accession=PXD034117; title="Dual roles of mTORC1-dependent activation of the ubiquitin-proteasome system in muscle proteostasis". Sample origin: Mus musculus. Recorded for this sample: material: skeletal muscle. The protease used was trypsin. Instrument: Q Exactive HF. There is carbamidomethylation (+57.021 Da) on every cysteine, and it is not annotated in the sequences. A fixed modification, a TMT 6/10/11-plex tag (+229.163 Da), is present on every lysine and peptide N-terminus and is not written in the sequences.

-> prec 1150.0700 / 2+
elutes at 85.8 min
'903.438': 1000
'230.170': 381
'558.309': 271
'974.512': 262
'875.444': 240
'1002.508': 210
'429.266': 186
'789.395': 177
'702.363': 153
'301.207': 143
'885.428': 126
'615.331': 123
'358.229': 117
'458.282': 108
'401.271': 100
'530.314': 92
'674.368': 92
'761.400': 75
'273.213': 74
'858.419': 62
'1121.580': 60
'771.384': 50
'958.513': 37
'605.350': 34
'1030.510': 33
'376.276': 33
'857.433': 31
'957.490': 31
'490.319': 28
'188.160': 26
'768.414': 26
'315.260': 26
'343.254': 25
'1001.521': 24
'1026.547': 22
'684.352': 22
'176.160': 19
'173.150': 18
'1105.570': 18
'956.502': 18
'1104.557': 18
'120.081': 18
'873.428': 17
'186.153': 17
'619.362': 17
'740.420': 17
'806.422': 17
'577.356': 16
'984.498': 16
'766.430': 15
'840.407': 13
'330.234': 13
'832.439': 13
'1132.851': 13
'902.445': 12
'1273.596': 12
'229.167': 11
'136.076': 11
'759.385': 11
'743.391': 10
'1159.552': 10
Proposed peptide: IDFYFDENPYFENK [highly likely]
Precursor error: +0.2 ppm; Backbone bonds with an ion: 11 of 13; Precursor neutral mass: 2298.125 Da; Stretches of unproven order: F5-D6, P9-Y10
Fragment annotation: 376.276: y1 | 490.319: y2 | 619.362: y3 | 766.430: y4 | 1026.547: y6 | 343.254: b1 | 458.282: b2 | 605.350: b3 | 768.414: b4 | 1030.510: b6 | 1159.552: b7 | 1273.596: b8 | 315.260: a1 | 577.356: a3 | 740.420: a4 | 1002.508: a6 | 120.081: imm F | 136.076: imm Y | 230.170: whole tag